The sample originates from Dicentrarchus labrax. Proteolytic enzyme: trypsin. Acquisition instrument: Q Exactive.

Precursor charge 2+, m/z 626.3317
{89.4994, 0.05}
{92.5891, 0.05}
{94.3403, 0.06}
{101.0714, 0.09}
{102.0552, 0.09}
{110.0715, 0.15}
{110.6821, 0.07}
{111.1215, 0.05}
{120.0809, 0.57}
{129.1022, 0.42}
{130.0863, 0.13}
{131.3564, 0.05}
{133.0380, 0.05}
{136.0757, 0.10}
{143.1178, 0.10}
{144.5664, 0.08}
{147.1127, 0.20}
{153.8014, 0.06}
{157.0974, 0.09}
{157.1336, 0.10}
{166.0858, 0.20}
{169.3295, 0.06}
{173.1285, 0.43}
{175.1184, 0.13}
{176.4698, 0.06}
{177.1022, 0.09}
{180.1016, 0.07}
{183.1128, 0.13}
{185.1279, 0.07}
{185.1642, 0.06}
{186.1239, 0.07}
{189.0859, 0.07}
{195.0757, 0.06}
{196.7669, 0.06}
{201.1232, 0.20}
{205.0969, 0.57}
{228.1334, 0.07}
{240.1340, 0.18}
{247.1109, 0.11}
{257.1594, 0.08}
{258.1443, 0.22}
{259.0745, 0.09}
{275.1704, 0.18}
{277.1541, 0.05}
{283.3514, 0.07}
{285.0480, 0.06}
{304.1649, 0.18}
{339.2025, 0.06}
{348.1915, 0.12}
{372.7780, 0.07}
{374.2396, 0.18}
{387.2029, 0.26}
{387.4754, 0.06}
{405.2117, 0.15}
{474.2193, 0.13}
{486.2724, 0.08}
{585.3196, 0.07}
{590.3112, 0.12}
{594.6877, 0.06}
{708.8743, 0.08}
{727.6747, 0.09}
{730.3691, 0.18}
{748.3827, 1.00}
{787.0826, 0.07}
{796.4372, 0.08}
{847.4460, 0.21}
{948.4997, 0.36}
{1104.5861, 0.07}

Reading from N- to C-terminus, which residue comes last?
K = lysine.

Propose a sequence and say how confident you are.
* FGVTVGTSEVQK: 0.99

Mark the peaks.
y7 (748.3827), F immonium (120.0809), b2 (205.0969), internal VT-CO (173.1285), y1-H2O (129.1022), y9 (948.4997), b4-H2O (387.2029), y2-NH3 (258.1443), y8 (847.4460), internal VT (201.1232), y1 (147.1127), y3 (374.2396), y7-H2O (730.3691), b3 (304.1649), y2 (275.1704), b4 (405.2117), internal VT-H2O (183.1128), y1-NH3 (130.0863), y5 (590.3112), internal GV (157.0974), a2 (177.1022), E immonium (102.0552), Q immonium (101.0714), y2-H2O (257.1594), b5-H2O (486.2724), internal TS (189.0859), internal VQ (228.1334), y11 (1104.5861)

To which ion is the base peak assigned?
m/z: 748.3827 | Ion: y7 | Description: the last 7 residues (GTSEVQK), charge 1+